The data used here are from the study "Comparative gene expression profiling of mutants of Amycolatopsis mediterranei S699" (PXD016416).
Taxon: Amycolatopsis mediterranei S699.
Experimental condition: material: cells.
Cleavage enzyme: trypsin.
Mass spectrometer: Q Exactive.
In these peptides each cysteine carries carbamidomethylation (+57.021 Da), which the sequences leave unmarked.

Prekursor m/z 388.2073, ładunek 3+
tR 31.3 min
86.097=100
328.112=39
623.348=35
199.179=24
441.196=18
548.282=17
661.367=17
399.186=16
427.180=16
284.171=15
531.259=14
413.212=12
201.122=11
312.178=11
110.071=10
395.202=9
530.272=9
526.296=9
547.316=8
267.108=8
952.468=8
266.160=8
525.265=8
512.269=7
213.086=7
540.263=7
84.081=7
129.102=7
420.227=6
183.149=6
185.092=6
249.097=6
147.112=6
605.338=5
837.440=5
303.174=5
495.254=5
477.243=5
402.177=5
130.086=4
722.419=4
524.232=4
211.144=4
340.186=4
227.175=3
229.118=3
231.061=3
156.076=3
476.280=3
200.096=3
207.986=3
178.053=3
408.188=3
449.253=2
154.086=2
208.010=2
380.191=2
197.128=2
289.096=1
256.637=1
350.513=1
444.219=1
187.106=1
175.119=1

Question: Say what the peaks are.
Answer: 84.081 -> imm(K-NH3) | 86.097 -> imm(L/I) | 110.071 -> imm(H) | 129.102 -> y(1)-H2O | 130.086 -> y(1)-NH3 | 147.112 -> y(1) | 183.149 -> a(2) | 185.092 -> internal PD-CO | 197.128 -> internal VP | 211.144 -> b(2) | 213.086 -> internal PD | 231.061 -> internal DD | 249.097 -> internal EH-H2O | 266.160 -> y(2)-H2O | 267.108 -> internal EH | 284.171 -> y(2) | 303.174 -> y(5)-H2O++ | 312.178 -> y(5)++ | 328.112 -> internal PDD | 340.186 -> internal PIE | 350.513 -> y(9)+++ | 380.191 -> internal IEH | 395.202 -> y(3)-H2O | 413.212 -> y(3) | 427.180 -> internal PDDV | 441.196 -> b(4) | 477.243 -> internal PIEH | 512.269 -> a(5) | 524.232 -> internal PDDVP | 525.265 -> y(9)++ | 526.296 -> y(4) | 540.263 -> b(5) | 605.338 -> y(5)-H2O | 623.348 -> y(5) | 722.419 -> y(6) | 837.440 -> y(7) | 952.468 -> y(8)

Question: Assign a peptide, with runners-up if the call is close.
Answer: LPDDVPIEHK
Confidence in the match: 0.99
Could also be: nothing close